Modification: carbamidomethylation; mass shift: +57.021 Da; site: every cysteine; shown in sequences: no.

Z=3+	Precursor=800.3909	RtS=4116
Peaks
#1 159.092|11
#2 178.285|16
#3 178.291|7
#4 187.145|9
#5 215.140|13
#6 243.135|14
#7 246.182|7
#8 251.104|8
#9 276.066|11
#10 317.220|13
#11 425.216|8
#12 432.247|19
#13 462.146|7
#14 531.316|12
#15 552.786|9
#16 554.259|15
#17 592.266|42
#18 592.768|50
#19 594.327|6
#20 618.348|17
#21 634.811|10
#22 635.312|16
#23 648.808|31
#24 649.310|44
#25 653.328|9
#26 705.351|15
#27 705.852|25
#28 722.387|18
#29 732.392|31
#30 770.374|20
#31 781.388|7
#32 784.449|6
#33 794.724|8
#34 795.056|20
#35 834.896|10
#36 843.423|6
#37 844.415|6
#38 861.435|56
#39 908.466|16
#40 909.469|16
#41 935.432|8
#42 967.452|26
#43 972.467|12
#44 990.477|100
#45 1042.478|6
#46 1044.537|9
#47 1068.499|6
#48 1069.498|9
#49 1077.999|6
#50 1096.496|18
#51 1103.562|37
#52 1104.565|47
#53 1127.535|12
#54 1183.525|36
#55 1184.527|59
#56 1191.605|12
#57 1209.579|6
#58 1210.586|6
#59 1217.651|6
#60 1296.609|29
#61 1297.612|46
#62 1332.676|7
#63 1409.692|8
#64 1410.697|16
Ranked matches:
1. TLLHEQWCDLLEENSVDAVK: confident, 99%
Chemical formula: C104H163N27O36S
Theoretical neutral mass: 2398.1475 Da
Mass error: +1.4 ppm
Share of listed intensity explained: 71%
Bonds covered: 15 of 19
Protein match: DNA-directed RNA polymerase subunit beta' (rpoC, P0A8T8)
Residues: 862-881
Organism: Escherichia coli
Peptide ends: one end was not made by the enzyme
Residues the ladder does not order: T1-L2, L3-E5, V19-K20
Explained peaks:
246.182: y2
317.220: y3
432.247: y4
531.316: y5
618.348: y6
732.392: y7
861.435: y8
990.477: y9
1103.562: y10
215.140: b2
594.327: b5
722.387: b6
908.466: b7
1068.499: b8
1183.525: b9
592.266: b9^2+
1296.609: b10
648.808: b10^2+
1409.692: b11
705.351: b11^2+
843.423: y8-H2O
844.415: y8-NH3
972.467: y9-H2O
187.145: a2
794.724: precursor-NH3^3+
243.135: int. LE
276.066: int. CD
462.146: int. WCD
159.092: imm(W)
592.768: b9^2+ iso1
649.310: b10^2+ iso1
705.852: b11^2+ iso1
795.056: precursor-NH3^3+ iso1
909.469: b7 iso1
1104.565: y10 iso1
1297.612: b10 iso1

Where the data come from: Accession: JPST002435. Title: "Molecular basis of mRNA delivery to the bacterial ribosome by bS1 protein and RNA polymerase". Derived from Escherichia coli. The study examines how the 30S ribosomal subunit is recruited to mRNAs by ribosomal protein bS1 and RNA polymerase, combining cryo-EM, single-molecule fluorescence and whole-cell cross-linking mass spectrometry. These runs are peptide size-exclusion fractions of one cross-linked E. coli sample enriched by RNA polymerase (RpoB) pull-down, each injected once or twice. Recorded for this sample: fraction: peptide SEC fraction 8. Protease: trypsin. Spectra were acquired by HCD fragmentation; the instrument was Orbitrap Fusion Lumos.